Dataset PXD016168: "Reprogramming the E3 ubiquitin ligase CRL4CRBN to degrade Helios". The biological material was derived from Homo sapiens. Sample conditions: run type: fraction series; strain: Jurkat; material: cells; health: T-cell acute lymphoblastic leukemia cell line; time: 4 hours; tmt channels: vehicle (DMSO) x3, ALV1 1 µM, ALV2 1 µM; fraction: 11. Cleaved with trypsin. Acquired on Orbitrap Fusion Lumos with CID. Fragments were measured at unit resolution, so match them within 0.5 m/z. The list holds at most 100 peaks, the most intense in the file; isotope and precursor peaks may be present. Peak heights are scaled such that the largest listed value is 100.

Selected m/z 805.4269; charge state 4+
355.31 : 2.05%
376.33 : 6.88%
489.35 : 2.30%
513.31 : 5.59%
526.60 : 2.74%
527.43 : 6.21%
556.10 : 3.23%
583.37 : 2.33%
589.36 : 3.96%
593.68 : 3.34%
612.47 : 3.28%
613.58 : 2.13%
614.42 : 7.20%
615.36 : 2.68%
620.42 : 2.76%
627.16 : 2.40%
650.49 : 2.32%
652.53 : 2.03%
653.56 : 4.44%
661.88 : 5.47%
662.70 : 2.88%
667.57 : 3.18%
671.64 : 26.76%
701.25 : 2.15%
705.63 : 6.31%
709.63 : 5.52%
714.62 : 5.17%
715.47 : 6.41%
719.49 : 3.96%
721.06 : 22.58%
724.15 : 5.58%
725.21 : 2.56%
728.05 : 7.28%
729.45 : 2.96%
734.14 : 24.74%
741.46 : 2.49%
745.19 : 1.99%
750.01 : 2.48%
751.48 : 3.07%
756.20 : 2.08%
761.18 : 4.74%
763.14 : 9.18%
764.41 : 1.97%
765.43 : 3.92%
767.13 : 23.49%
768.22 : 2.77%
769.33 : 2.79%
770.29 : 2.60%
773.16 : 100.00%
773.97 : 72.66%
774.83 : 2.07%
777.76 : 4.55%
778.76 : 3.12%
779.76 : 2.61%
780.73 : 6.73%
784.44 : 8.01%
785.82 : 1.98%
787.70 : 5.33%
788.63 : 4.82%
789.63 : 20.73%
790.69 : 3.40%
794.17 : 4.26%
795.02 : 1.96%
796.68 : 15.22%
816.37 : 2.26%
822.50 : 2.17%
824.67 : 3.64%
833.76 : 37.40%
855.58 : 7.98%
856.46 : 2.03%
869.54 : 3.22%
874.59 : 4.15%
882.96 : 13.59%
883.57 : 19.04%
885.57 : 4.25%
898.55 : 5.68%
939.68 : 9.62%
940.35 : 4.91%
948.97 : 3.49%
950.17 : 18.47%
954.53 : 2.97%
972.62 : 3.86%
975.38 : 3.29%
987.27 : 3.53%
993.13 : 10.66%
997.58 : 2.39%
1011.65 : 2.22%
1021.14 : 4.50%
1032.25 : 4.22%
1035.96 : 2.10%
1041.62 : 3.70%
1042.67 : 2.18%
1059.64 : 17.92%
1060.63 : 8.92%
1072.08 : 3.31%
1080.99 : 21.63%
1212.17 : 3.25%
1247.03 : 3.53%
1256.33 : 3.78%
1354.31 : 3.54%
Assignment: (+229.16)-PTVSPSSSSPNALVAQGSHSSTNSPVHK(+229.16) (almost certain)
Elemental formula: C131[13C]8H226N38[15N]2O47; Theoretical neutral mass: 3217.6733 Da; Bonds covered: 15 of 27; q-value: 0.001; Source protein: Ubinuclein-2 (UBN2, Q6ZU65); Protein positions: 1085-1112; Precursor neutral mass: 3217.678 Da
Ions assigned:
- 376.33: y1+
- 513.31: y2+
- 527.43: b3+
- 612.47: y3+
- 614.42: b4+
- 615.36: b4+ M+1
- 671.64: b12++
- 709.63: y4+
- 721.06: y19+++
- 734.14: y12++
- 773.16: y21-H2O+++ or y21-NH3+++
- 796.68: y5+
- 833.76: y14++
- 882.96: y15++
- 885.57: b7+
- 939.68: y16++
- 972.62: b8+
- 1011.65: y7+
- 1059.64: b9+
- 1060.63: b9+ M+1
- 1080.99: y19++